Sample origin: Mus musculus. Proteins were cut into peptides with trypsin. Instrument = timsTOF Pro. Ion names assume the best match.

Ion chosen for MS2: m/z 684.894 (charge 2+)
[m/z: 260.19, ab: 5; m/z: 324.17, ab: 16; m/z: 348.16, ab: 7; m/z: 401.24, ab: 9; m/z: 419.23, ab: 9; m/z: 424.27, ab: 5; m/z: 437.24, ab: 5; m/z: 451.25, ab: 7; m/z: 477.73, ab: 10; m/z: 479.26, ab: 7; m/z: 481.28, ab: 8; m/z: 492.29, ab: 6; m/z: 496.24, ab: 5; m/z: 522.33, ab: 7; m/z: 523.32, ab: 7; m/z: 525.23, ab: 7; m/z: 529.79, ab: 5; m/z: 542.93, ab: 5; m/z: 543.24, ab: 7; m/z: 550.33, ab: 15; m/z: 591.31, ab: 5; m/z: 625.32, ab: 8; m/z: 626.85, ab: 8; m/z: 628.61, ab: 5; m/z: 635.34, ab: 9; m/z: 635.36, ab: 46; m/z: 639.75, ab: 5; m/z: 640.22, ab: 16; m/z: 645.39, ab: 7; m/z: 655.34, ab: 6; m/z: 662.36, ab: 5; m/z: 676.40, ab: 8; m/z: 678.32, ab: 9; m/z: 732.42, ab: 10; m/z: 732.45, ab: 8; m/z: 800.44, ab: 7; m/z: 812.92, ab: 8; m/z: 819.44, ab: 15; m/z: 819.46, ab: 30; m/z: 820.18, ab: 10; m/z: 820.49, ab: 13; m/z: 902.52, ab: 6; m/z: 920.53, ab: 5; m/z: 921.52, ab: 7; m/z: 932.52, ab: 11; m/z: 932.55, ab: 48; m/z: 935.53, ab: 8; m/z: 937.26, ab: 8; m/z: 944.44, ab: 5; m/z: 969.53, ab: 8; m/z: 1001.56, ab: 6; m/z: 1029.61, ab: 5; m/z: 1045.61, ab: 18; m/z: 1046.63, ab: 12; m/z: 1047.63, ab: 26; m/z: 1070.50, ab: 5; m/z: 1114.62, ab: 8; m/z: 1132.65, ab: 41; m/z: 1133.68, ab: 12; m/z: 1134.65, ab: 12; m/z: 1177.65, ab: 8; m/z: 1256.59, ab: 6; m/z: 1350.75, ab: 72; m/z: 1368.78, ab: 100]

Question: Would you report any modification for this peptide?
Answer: No reportable modification.

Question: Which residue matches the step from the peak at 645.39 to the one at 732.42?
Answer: The distance between the peaks is 87.03, which fits the residue mass of serine (S), 87.03.

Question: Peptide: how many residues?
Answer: The peptide is 13 residues long.

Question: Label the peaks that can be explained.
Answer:
260.19	y2
645.39	y6
732.42	y7
819.46	y8
932.55	y9
1045.61	y10
523.32	y10 2+
1132.65	y11
635.36	y12 2+
324.17	b3
550.33	b5
1114.62	y11-H2O
626.85	y12-NH3 2+
920.53	b9-H2O
522.33	a5
1368.78	parent
401.24	int SLLS

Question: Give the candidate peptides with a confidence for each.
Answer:
#1 VHSLLSSTINGIK	0.99

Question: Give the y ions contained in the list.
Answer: y2, y6, y7, y8, y9, y10, y11 and y12.